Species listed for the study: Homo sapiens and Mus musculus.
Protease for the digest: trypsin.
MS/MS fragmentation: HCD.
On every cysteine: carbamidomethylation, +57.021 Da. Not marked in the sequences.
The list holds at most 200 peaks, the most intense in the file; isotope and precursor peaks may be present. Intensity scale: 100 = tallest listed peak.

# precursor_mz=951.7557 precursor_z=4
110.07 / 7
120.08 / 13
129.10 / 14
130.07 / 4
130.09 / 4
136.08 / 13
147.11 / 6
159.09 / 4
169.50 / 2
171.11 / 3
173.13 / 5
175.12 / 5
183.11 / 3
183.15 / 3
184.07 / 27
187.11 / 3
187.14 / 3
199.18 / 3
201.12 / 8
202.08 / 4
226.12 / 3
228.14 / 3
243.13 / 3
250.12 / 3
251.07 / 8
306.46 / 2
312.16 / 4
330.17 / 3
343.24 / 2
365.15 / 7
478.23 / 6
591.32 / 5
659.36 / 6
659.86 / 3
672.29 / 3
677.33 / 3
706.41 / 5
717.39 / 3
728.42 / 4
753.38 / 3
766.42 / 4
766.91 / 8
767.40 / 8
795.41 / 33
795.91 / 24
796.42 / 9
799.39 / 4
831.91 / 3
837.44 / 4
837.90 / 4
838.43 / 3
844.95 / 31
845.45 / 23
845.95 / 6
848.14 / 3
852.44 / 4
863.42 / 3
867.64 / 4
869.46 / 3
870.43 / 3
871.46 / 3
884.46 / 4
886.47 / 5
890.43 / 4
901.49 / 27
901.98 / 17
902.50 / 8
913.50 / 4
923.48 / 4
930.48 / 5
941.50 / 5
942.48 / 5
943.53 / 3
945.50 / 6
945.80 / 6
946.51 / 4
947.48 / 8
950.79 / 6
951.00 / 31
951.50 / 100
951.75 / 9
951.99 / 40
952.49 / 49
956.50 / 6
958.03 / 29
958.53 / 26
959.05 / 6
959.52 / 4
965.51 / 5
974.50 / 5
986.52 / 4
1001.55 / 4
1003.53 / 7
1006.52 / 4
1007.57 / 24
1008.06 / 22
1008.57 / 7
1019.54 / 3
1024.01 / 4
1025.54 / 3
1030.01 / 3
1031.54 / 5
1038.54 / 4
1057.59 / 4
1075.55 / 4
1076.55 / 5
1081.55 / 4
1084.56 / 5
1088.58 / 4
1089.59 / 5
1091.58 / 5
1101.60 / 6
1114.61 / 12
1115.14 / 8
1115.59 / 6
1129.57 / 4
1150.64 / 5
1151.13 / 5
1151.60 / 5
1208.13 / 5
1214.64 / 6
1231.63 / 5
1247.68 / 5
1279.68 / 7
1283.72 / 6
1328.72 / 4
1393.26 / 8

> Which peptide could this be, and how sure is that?
SNYLLNTTIAGVEEADVVLLVGTNPRFEAPLFNAR
Reliability: near certain, 99%

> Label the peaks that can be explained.
imm. F 120.08 | imm. Y 136.08 | y1 175.12 | b2-H2O 184.07 | b2 202.08 | internal LN 228.14 | b3 365.15 | b4 478.23 | b5 591.32 | y11^2+ 659.36 | y11^2+ isotope 659.86 | y13^2+ 766.91 | y14^2+ 795.41 | y14^2+ isotope 795.91 | y14^2+ 2nd isotope 796.42 | y15^2+ 844.95 | y15^2+ isotope 845.45 | y15^2+ 2nd isotope 845.95 | b8-NH3 890.43 | y16^2+ 901.49 | y16^2+ isotope 901.98 | p^4+ 951.75 | y17^2+ 958.03 | y17^2+ isotope 958.53 | b9-NH3 1003.53 | y18^2+ 1007.57 | b10 1091.58 | y20^2+ 1114.61 | y22^2+ 1214.64 | b12 1247.68 | y24^2+ 1328.72

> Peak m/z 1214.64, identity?
Peak m/z 1214.64 -> y22^2+: the last 22 residues (EADVVLLVGTNPRFEAPLFNAR), charge 2+.

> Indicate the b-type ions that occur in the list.
b2, b3, b4, b5, b10 and b12.

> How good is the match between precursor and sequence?
Calculation gives m/z 951.7546, hence an error of +1.1 ppm.